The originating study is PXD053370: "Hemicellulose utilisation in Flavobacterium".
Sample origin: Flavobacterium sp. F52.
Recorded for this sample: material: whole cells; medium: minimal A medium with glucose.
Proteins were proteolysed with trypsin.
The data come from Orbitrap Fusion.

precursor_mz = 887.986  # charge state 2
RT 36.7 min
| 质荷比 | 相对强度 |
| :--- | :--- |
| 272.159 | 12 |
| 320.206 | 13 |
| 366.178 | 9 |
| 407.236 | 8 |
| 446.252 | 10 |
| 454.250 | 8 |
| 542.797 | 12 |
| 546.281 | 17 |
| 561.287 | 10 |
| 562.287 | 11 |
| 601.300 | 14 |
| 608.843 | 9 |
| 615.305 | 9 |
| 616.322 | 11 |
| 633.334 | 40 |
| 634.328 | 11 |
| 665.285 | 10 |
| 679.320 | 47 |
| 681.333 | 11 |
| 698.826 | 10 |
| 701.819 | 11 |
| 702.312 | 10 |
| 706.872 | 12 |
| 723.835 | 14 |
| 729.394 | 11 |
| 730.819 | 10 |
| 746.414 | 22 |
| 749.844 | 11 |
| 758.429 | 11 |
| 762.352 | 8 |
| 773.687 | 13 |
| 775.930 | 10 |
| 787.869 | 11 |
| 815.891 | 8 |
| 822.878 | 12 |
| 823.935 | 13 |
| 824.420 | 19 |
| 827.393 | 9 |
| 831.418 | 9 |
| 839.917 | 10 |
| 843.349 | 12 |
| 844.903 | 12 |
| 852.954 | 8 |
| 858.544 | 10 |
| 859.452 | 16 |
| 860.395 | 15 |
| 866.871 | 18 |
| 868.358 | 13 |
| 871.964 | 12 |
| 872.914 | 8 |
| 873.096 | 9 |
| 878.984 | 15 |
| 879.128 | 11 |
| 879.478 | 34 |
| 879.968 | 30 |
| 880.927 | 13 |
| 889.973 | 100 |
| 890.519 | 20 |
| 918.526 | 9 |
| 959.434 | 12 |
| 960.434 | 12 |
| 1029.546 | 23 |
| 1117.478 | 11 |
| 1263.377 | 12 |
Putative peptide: KNLNYIGLGQLDLDAK 0.90
PTMs: none; Monoisotopic mass: 1773.9625 Da; Bond coverage: 6 of 15; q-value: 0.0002
Annotated peaks: y4 446.252; b10-NH3^2+ 542.797; y5 561.287; b5 633.334; b6-NH3 729.394; b6 746.414; y15^2+ 823.935; y8 859.452; p-H2O^2+ 878.984; p-NH3^2+ 879.478; y10 1029.546